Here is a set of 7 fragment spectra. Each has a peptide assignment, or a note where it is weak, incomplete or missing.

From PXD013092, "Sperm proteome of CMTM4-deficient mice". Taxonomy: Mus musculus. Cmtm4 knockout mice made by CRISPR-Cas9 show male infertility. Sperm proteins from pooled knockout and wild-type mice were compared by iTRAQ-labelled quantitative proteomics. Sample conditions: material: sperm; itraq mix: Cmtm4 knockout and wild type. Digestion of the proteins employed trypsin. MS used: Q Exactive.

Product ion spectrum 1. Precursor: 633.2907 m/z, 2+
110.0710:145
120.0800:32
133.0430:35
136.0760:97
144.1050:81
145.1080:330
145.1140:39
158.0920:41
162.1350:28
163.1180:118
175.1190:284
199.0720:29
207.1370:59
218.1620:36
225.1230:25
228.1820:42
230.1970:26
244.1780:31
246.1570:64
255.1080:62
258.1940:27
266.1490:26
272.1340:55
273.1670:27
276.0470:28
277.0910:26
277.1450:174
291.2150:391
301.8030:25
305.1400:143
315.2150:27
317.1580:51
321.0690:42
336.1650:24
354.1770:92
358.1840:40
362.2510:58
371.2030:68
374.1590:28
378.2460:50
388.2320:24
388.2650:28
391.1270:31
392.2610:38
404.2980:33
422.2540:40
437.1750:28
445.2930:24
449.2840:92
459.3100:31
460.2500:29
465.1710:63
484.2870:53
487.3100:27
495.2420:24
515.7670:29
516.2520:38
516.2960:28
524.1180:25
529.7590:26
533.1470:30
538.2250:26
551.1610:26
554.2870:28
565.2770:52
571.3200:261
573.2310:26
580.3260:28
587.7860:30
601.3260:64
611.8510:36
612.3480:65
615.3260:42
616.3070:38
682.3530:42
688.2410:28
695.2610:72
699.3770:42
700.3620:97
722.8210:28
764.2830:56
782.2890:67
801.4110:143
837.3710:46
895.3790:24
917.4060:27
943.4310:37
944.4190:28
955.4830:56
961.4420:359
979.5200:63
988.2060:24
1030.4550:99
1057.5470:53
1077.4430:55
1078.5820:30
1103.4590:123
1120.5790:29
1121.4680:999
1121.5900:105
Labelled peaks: y1 +R at 175.1190; y2 +N(-nh3) at 272.1340; y3 +V at 371.2030; y4 +L at 484.2870; y5 +S at 571.3200; y6 +E at 700.3620; y7 +T at 801.4110; y8 +C(cam) at 961.4420; b1 +(itraq4)-C(cam) at 305.1400; b2 +C(cam) at 465.1710; b4 +TE at 695.2610; b5 +S at 782.2890; b6 +L at 895.3790; y1-17 at 158.0920; y2-17 at 255.1080; y3-17 at 354.1770; y6-18 at 682.3530; y8-18 at 943.4310; y8-17 at 944.4190; b5-18 at 764.2830; a1 at 277.1450; a2 at 437.1750; a3 at 538.2250; internal C(cam)TE at 391.1270; imm(C(cam)) at 133.0430; intact tag at 145.1080
Proposed peptide: (itraq4)-C(cam)C(cam)TESLVN(-nh3)R
Confidence in the match: 75%
Other contenders: none

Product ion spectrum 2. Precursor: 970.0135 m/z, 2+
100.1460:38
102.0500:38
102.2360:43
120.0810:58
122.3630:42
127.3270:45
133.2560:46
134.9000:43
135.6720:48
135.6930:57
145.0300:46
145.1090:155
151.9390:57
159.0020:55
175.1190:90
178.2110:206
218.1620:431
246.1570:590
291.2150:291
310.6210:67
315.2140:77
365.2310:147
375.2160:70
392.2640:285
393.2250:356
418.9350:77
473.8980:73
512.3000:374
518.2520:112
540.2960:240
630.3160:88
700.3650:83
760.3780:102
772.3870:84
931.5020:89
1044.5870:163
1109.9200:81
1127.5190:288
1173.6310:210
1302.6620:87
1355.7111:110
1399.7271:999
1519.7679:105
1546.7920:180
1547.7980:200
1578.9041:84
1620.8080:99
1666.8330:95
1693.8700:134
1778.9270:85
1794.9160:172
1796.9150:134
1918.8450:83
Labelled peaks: none
Proposed peptide: no confident match

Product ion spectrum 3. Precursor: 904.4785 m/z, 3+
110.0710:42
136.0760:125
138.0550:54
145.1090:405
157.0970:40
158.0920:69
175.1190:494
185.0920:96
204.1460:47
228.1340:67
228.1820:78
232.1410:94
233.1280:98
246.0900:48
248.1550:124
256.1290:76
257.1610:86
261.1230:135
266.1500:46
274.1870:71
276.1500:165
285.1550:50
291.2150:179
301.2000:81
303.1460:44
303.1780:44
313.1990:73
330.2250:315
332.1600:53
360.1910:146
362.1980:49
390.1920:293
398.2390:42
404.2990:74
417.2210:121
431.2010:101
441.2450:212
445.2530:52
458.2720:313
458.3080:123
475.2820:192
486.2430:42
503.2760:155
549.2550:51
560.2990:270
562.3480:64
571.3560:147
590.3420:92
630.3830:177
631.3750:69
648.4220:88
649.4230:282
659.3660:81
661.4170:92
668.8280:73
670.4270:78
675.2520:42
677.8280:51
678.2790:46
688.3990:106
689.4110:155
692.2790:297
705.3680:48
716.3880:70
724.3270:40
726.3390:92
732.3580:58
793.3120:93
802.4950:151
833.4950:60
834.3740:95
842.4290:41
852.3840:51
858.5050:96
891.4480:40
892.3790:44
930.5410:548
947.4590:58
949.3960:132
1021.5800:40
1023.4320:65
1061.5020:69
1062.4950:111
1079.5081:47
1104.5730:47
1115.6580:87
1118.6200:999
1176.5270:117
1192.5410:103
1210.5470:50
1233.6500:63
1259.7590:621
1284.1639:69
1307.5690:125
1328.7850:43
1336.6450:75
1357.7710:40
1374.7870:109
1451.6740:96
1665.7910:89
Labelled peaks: y1 +R at 175.1190; y2 +V at 274.1870; y4 +PS at 458.2720; y5 +L at 571.3560; y6 +V at 670.4270; y7 +Y at 833.4950; y8 +P at 930.5410; y10 +GK(itraq4) at 1259.7590; y10^2 at 630.3830; y11 +N(deam) at 1374.7870; y19^2 at 1104.5730; b1 +(itraq4)-M at 276.1500; b2 +N at 390.1920; b3 +L at 503.2760; b4 +G at 560.2990; b5 +V at 659.3660; b6 +G at 716.3880; b11 at 1336.6450; b11^2 at 668.8280; b12 +N(deam) at 1451.6740; b12^2 at 726.3390; y1-17 at 158.0920; y2-17 at 257.1610; y4-17 at 441.2450; y11-17 at 1357.7710; a1 at 248.1550; a2 at 362.1980; a3 at 475.2820; a5 at 631.3750; internal GV at 157.0970; internal PS at 185.0920; internal NL at 228.1340; internal PY-28 at 233.1280; internal PY at 261.1230; internal NLG at 285.1550; internal GK(itraq4) at 330.2250; internal PYV at 360.1910; internal N(deam)GK(itraq4) at 445.2530; internal GK(itraq4)PY at 590.3420; imm(Y) at 136.0760; intact tag at 145.1090
Proposed peptide: (itraq4)-MNLGVGAYRDDN(deam)GK(itraq4)PYVLPSVR as its M+1 isotope
Confidence in the match: 90%
Other contenders: none
Molecular formula: C114[13C]6H192N32[15N]2O35S; Order taken from the database: A7-D11, G13-K14, P19-S20

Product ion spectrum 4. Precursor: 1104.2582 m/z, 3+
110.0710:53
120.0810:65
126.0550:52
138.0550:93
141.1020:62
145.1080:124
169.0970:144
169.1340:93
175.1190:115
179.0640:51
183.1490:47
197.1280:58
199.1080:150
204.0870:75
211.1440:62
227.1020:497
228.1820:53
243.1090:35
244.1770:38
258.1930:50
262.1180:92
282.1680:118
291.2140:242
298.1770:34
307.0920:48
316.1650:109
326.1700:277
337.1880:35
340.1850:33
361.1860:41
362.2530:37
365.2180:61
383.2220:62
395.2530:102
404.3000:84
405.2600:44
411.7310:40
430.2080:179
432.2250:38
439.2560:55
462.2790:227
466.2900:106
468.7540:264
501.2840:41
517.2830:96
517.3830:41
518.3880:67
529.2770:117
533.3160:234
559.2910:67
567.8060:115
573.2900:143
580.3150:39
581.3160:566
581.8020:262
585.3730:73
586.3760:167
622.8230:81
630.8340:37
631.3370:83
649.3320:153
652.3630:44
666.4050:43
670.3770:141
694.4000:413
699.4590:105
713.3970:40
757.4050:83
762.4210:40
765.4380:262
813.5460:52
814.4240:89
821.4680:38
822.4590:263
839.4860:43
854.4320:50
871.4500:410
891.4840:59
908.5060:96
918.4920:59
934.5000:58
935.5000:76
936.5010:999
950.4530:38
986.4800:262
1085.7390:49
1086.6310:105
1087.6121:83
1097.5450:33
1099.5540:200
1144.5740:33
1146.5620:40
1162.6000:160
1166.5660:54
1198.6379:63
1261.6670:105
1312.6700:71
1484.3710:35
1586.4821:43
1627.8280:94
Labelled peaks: y1 +K(itraq4) at 291.2140; y2 +N at 405.2600; y3 +G at 462.2790; y4 +A at 533.3160; y5 +H at 670.3770; y6 +S at 757.4050; y7 +G at 814.4240; y8 +G at 871.4500; y9 +N(deam) at 986.4800; y10 +I at 1099.5540; y11 +V at 1198.6379; y12 +N at 1312.6700; y15 +PAF at 1627.8280; b1 +(itraq4)-H at 282.1680; b2 +I at 395.2530; b3 +A at 466.2900; b4 +D at 581.3160; b5 +L at 694.4000; b6 +A at 765.4380; b6^2 at 383.2220; b7 +G at 822.4590; b7^2 at 411.7310; b8 +N at 936.5010; b8^2 at 468.7540; b9^2 +P at 517.2830; b10 +E at 1162.6000; b10^2 at 581.8020; b11 +V at 1261.6670; b11^2 at 631.3370; b8-18 at 918.4920; b10-17^2 at 573.2900; b11-17^2 at 622.8230; a5 at 666.4050; a8 at 908.5060; internal PA-28 at 141.1020; internal PA at 169.0970; internal PV-28 at 169.1340; internal LP-28 at 183.1490; internal PV at 197.1280; internal PE-28 at 199.1080; internal LP at 211.1440; internal PE at 227.1020; internal AGN at 243.1090; internal FN at 262.1180; internal PAF at 316.1650; internal PEV at 326.1700; internal FNV at 361.1860; internal PVPA at 365.2180; internal PAFN at 430.2080; internal AFNV at 432.2250; internal PEVI at 439.2560; internal PAFNV at 529.2770; imm(H) at 110.0710; imm(F) at 120.0810; intact tag at 145.1080
Proposed peptide: (itraq4)-HIADLAGNPEVILPVPAFNVIN(deam)GGSHAGNK(itraq4)
Confidence in the match: 99%
Other contenders: none
Molecular formula: C143[13C]6H236N40[15N]2O43; Order taken from the database: I12-V15, P16-F18

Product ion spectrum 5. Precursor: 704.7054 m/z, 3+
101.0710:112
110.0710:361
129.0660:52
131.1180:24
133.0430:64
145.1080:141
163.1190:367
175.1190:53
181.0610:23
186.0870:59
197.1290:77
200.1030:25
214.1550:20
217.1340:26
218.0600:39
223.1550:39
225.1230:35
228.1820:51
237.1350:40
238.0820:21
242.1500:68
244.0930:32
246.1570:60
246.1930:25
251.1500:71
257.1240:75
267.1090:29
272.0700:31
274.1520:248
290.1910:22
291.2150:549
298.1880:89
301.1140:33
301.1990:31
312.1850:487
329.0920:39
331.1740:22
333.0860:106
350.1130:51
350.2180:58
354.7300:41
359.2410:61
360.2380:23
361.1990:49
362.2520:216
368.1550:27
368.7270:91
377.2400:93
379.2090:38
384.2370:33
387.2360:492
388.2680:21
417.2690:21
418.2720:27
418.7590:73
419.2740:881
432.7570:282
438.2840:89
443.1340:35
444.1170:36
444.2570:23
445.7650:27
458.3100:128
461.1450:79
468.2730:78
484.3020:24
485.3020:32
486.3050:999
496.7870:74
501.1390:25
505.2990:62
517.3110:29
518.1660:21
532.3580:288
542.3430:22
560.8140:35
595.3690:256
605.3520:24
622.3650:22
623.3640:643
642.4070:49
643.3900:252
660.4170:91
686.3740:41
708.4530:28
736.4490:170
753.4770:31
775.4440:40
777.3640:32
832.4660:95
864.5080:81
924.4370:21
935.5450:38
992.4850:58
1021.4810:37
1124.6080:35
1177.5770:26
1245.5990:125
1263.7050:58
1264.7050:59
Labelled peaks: y1 +K(itraq4) at 291.2150; y2 +A at 362.2520; y3 +G at 419.2740; y4 +I at 532.3580; y5 +Q at 660.4170; y6 +N(deam) at 775.4440; y7 +G at 832.4660; y10 +GQC(cam) at 1177.5770; b1 +(itraq4)-E at 274.1520; b2 +I at 387.2360; b3 +V at 486.3050; b4 +H at 623.3640; b4^2 at 312.1850; b5 +I at 736.4490; b5^2 at 368.7270; b6 +Q at 864.5080; b6^2 at 432.7570; b7 +A at 935.5450; b7^2 at 468.2730; b8^2 +G at 496.7870; b9^2 +Q at 560.8140; y5-17 at 643.3900; b4-18 at 605.3520; a1 at 246.1570; a2 at 359.2410; a3 at 458.3100; a4 at 595.3690; a5 at 708.4530; internal AG at 129.0660; internal GQ at 186.0870; internal QA at 200.1030; internal IQ-28 at 214.1550; internal C(cam)G at 218.0600; internal HI-28 at 223.1550; internal VH at 237.1350; internal IQ at 242.1500; internal N(deam)Q at 244.0930; internal HI at 251.1500; internal QAG at 257.1240; internal GN(deam)Q at 301.1140; internal C(cam)GN(deam) at 333.0860; internal IVH at 350.2180; internal HIQ at 379.2090; internal QC(cam)GN(deam) at 461.1450; imm(Q) at 101.0710; imm(H) at 110.0710; imm(C(cam)) at 133.0430; intact tag at 145.1080
Proposed peptide: (itraq4)-EIVHIQAGQC(cam)GN(deam)QIGAK(itraq4)
Confidence in the match: 50%
Other contenders: (itraq4)-EIVHLQAGQC(cam)GN(deam)QIGAK(itraq4) (50%)
Mass alone cannot separate the I and L versions.

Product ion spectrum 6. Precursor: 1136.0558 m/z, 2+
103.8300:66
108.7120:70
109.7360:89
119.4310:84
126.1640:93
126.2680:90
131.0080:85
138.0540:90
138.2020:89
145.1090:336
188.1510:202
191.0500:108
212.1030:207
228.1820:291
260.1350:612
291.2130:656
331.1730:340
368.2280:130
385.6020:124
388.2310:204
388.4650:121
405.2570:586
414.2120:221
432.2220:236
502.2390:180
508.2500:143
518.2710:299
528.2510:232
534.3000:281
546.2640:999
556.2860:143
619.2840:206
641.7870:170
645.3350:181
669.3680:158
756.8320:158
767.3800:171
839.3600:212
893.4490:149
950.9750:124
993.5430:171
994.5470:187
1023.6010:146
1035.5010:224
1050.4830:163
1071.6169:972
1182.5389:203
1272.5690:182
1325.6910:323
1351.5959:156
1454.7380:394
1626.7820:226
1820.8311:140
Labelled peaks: y1 +K(itraq4) at 291.2130; y2 +N at 405.2570; y3 +E(na) at 556.2860; y4 +L at 669.3680; y7 +PNI at 993.5430; y11 at 1325.6910; y12 +E at 1454.7380; y14 +GD at 1626.7820; b1 +(itraq4)-D at 260.1350; b2 +A at 331.1730; b3 +T at 432.2220; b4 +N at 546.2640; b5 +V at 645.3350; y2-17 at 388.2310; b3-18 at 414.2120; b4-18 at 528.2510; a4 at 518.2710; internal PN at 212.1030; intact tag at 145.1090; y7 M+1 at 994.5470
Proposed peptide: (itraq4)-DATNVGDEGGFAPNILENK(itraq4) and a sodium ion in place of a proton (+21.982 Da), position not fixed by the fragments
Confidence in the match: 90%
Other contenders: none

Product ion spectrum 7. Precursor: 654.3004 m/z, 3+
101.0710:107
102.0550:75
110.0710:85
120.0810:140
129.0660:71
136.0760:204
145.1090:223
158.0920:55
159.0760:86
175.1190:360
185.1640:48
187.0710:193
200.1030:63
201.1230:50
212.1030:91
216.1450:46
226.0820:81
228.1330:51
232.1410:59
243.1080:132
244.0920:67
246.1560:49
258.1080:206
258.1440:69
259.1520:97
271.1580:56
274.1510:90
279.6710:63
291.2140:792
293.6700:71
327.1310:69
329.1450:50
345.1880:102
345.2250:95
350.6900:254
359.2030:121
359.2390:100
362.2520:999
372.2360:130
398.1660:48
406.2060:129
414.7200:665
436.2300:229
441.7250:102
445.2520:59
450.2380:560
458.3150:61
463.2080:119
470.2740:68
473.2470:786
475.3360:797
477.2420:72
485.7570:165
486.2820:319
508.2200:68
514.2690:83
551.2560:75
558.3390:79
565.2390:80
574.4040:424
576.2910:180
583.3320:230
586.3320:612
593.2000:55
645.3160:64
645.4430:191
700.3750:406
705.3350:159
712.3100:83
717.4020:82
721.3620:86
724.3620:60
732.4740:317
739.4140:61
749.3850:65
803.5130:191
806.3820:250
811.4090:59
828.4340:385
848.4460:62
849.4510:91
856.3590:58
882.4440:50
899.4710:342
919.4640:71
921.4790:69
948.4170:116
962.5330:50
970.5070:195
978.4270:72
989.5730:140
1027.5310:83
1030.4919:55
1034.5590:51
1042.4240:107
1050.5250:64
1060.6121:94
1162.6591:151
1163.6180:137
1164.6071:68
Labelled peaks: y1 +R at 175.1190; y3 +C(cam)Q at 463.2080; y4 +I at 576.2910; y5 +E at 705.3350; y6 +T at 806.3820; y7 +L at 919.4640; b3 +(itraq4)-M(ox)TN(deam) at 508.2200; b4 +G at 565.2390; b5 +F at 712.3100; b7 +SG at 856.3590; b9 +AD at 1042.4240; y1-17 at 158.0920; b9-64 at 978.4270; imm(Q) at 101.0710; imm(E) at 102.0550; imm(F) at 120.0810; intact tag at 145.1090
Proposed peptide: (itraq4)-M(ox)TN(deam)GFSGADLTEIC(cam)QR
Confidence in the match: 90%
Other contenders: none
Molecular formula: C77[13C]3H129N22[15N]O30S2; Order taken from the database: M1-N3, S6-G7, A8-D9, C14-Q15